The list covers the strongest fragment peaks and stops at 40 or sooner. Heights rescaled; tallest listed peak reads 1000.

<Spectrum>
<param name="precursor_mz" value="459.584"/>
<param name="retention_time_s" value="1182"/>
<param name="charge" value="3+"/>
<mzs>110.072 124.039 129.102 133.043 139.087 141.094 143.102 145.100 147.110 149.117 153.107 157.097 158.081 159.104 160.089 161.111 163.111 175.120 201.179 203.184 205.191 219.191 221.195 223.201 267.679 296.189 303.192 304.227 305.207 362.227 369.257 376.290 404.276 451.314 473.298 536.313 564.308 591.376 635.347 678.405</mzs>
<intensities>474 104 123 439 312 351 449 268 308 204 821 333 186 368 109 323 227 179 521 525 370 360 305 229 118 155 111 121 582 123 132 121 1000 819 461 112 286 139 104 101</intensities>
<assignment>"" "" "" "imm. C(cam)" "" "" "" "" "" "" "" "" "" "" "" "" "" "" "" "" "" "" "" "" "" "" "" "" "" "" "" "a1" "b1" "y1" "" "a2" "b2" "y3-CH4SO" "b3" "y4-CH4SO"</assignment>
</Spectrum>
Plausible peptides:
1. (+304.21)-VC(+57.02)ASGM(+15.99)K(+304.21) (prob. 0.95)
Monoisotopic mass: 1375.7413 Da | Cleavages seen: 4 of 6 | Residues whose order the peaks leave open: S4-M6

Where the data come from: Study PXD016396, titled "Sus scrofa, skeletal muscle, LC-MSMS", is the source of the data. The sample was taken from Sus scrofa domesticus. Conditions of this sample: run type: fraction series; strain: Duroc x Landrace x Large White crossbred; material: longissimus dorsi skeletal muscle; multiplexed diets: control (1.31% lysine), lysine deficiency (0.83% lysine), lysine rescue, pooled reference; fraction: 14. The proteins underwent trypsin digestion. Instrument and fragmentation method: Orbitrap Fusion, HCD.